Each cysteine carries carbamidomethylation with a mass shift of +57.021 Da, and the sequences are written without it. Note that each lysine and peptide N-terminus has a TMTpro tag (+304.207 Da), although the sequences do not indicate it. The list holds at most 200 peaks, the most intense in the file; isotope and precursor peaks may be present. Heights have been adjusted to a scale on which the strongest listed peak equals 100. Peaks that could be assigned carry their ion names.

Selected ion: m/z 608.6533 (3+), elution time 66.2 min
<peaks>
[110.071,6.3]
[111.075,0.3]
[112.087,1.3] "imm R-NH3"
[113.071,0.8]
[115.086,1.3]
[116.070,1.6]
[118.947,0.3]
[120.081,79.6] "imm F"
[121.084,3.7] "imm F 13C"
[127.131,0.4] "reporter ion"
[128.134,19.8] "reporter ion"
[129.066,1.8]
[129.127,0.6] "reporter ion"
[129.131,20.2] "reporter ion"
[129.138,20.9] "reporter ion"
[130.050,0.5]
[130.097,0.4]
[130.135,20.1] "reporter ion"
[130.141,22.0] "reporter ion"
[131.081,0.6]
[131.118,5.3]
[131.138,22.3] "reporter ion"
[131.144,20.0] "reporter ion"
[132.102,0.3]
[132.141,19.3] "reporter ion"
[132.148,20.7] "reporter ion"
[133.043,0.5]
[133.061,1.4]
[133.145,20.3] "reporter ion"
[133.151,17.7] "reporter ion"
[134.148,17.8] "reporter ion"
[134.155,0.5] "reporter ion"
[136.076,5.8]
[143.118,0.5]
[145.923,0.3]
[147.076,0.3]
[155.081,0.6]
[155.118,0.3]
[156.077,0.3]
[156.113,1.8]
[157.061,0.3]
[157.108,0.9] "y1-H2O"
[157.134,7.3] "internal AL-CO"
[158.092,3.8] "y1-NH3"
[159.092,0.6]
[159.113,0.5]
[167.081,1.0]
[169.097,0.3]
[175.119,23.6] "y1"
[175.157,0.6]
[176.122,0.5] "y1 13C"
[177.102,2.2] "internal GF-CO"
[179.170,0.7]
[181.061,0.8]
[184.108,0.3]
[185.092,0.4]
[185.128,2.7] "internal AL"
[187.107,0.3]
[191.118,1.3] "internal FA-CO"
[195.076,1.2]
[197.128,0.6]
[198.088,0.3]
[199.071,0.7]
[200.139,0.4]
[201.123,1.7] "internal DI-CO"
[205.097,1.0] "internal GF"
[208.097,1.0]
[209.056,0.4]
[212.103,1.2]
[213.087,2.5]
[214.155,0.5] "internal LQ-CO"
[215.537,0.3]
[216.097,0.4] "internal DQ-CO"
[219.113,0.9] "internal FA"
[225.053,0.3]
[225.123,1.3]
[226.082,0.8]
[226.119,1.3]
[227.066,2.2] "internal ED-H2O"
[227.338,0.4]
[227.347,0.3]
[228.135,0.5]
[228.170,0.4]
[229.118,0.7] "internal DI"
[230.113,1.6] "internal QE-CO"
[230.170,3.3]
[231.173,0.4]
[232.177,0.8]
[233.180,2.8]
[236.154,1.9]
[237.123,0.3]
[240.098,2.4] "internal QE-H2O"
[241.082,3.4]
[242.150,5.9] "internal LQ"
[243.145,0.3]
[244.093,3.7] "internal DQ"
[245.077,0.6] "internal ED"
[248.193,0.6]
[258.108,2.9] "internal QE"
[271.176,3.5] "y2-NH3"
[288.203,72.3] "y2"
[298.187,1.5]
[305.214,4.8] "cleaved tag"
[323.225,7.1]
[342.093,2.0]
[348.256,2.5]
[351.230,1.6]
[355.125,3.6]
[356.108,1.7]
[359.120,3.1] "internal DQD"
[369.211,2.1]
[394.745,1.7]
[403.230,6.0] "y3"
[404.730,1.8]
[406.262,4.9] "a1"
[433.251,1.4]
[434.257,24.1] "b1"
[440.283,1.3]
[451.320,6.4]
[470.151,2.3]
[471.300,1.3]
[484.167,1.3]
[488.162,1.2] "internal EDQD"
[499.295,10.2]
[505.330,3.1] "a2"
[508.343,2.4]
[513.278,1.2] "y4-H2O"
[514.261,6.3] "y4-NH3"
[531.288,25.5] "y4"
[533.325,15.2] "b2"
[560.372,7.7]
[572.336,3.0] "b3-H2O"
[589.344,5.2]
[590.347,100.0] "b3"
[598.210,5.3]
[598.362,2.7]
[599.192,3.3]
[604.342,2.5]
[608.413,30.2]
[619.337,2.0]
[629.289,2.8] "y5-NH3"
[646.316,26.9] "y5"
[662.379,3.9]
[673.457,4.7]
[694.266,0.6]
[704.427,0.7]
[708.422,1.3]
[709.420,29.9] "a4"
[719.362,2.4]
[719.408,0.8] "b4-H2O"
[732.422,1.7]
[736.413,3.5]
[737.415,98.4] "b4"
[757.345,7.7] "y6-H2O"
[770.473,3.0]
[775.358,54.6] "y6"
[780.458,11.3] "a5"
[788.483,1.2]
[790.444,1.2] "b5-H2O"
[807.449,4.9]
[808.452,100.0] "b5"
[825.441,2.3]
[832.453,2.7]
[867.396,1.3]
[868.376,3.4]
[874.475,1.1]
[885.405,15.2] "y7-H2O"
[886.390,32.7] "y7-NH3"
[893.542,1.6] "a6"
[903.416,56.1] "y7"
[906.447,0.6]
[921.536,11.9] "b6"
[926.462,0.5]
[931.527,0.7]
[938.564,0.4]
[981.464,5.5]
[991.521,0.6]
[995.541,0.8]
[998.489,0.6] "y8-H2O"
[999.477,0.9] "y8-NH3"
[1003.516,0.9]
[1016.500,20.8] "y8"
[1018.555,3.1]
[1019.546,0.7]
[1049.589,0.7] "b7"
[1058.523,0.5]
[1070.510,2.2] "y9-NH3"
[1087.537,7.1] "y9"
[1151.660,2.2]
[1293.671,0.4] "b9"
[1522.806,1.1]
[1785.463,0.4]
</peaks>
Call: EVGFALQEDQDIR
Reliability: very high, 99%
Modified residues: only the fixed ones | Formula: C73[13C]7H127N19[15N]2O27 | Monoisotopic mass: 1822.9386 Da | Matched intensity: 83% | Backbone bonds with an ion: 12 of 12 | Protein: Dedicator of cytokinesis 10 (Dock10, A0ABK0KZN9) | Location: 1173-1185 | Species: Rattus norvegicus | Order not shown by the fragments: none

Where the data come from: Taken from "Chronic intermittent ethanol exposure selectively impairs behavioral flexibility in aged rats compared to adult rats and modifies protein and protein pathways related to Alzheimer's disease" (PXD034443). In terms of species, the sample is from Rattus norvegicus. Conditions of this sample: material: hippocampus; time: aged (70 weeks old at start); tmt mix: ethanol gavage and water gavage rats; fraction: 14. Enzyme: trypsin. Instrument: Q Exactive HF.